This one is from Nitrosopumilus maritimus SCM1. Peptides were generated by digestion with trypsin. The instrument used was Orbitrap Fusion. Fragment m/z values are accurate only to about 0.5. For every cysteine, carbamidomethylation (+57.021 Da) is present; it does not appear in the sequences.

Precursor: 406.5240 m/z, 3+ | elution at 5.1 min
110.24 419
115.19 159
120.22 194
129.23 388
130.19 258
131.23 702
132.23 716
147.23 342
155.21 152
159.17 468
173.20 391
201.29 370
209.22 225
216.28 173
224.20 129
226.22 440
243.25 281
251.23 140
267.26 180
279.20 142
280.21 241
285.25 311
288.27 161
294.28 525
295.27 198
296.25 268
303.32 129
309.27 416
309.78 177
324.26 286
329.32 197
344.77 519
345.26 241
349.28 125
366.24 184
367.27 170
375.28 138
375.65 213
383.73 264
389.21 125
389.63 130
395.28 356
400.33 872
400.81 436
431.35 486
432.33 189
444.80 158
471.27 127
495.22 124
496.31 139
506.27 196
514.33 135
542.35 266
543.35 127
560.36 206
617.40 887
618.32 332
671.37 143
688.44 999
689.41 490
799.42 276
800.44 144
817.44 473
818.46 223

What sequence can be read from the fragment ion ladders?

In neutral form, the 3+ precursor at m/z 406.5240 has a mass of 1216.550 Da.

Stepping through the y ions from the C-terminus, beginning from water plus a proton (19.018):
y1 147.23: +128.21 = K/Q
y2 294.28: +147.05 = F
y3 431.35: +137.07 = H
y4 560.36: +129.01 = E
y5 617.40: +57.04 = G
y6 688.44: +71.04 = A
y7 817.44: +129.00 = E
From the last y ion up to MH+: 400.12 = a stretch of undetermined residues

Together the steps give [400.12]EAGEHF(K/Q), with each open stretch written as its mass.

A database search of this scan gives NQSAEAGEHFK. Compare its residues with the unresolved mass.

400.12 = NQSA (calculated 400.171)
Peptide mass: 1216.547 Da (calculated).

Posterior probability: 0.99
Fragment matches: H immonium (110.24) | F immonium (120.22) | y1-H2O (129.23) | y1 (147.23) | y3 2+ (216.28) | b2-NH3 (226.22) | b2 (243.25) | y2 (294.28) | y5 2+ (309.27) | y6 2+ (344.77) | parent-H2O 3+ (400.81) | y3 (431.35) | y3 isotope (432.33) | y8 2+ (444.80) | y4-H2O (542.35) | y4 (560.36) | y5 (617.40) | y5 isotope (618.32) | y6-NH3 (671.37) | y6 (688.44) | y6 isotope (689.41) | y7 (817.44) | y7 isotope (818.46)